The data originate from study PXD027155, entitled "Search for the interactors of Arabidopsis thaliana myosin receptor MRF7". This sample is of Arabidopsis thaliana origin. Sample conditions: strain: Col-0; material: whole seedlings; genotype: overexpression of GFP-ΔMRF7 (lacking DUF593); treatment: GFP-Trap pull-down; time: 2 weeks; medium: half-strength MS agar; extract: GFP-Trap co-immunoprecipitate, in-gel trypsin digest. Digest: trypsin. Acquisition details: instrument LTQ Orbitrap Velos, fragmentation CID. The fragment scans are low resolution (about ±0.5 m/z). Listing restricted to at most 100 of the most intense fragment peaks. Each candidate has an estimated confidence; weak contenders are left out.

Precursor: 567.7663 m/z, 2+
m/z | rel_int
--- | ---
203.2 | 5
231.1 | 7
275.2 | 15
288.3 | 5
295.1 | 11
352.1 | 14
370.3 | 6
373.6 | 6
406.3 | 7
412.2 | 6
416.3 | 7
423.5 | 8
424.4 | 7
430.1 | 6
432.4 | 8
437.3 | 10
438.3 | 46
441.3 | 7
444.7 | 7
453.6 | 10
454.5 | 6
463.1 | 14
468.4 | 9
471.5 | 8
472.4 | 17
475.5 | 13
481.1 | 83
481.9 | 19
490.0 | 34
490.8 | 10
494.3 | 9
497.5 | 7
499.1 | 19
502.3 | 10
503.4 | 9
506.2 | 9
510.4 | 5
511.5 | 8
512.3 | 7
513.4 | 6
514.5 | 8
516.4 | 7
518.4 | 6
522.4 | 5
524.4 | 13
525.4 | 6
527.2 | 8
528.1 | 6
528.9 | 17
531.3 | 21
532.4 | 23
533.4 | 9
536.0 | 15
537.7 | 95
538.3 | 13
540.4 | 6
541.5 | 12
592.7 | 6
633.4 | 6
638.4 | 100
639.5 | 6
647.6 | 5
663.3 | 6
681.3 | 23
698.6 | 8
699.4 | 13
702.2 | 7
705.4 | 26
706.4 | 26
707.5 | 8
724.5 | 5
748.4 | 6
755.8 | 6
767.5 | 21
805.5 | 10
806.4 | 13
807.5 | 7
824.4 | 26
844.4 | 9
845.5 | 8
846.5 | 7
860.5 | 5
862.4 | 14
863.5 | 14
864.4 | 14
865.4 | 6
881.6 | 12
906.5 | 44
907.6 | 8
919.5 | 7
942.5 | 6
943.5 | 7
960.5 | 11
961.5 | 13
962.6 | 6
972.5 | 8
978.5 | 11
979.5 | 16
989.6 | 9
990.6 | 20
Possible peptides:
  GVDGTC(pam)DQIR, 0.75
Neutral mass: 1133.518 Da
Assignments:
y2 288.3
y3 416.3
y4 531.3
y5 705.4
y6 806.4
y7²⁺ 432.4
y8 978.5
y8²⁺ 490.0
b5 430.1
b9 960.5
b5-H2O 412.2
b9-H2O 942.5
b9-NH3 943.5
y6 13C 807.5